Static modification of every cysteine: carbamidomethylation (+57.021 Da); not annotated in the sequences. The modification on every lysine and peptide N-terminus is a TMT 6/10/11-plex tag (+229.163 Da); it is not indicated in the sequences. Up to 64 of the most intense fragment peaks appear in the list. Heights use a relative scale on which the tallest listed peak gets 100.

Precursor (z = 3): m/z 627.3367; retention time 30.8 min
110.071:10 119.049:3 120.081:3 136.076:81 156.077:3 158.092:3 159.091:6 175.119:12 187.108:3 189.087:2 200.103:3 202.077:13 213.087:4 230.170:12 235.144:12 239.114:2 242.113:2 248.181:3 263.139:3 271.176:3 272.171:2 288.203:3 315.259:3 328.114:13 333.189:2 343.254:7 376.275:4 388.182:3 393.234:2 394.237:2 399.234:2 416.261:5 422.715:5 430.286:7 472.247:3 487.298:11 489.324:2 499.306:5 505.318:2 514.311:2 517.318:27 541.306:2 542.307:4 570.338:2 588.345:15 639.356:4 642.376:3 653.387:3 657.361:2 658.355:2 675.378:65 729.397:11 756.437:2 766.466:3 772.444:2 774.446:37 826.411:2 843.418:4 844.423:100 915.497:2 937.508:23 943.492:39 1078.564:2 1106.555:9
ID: ISSPDDVYVSTAQIR (confidence 0.99)
Mods: only the fixed ones | Chemical formula: C79[13C]4H135N20[15N]O28 | Precursor error: -0.4 ppm | Explained intensity: 85% | Bonds covered: 13 of 14 | Neutral mass: 1878.988 Da | Residues whose order the peaks leave open: P4-D5
Assigned peaks:
y1: 175.12
y2: 288.20
y3: 416.26
y4: 487.30
y5: 588.35
y6: 675.38
y7: 774.45
y8: 937.51
b1: 343.25
b2: 430.29
b3: 517.32
b5: 729.40
b6: 844.42
b7: 943.49
b8: 1106.56
y1-NH3: 158.09
y2-NH3: 271.18
y3-NH3: 399.23
y5-H2O: 570.34
y6-H2O: 657.36
y6-NH3: 658.36
y7-H2O: 756.44
b3-H2O: 499.31
b6-H2O: 826.41
a1: 315.26
a3: 489.32
a7: 915.50
a8: 1078.56
VS internal: 187.11
ST internal: 189.09
AQ internal: 200.10
PD internal: 213.09
VY-CO internal: 235.14
VY internal: 263.14
PDD internal: 328.11
STAQ internal: 388.18
immonium Y: 136.08
whole tag: 230.17

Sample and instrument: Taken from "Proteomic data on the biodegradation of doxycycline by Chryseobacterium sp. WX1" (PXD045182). Species of origin: Chryseobacterium sp. P567. Conditions of this sample: strain: WX1; material: cells; time: 24 h; medium: doxycycline degradation medium. Digestion was done with trypsin. Fragment spectra were generated by HCD and measured on Orbitrap Exploris 480.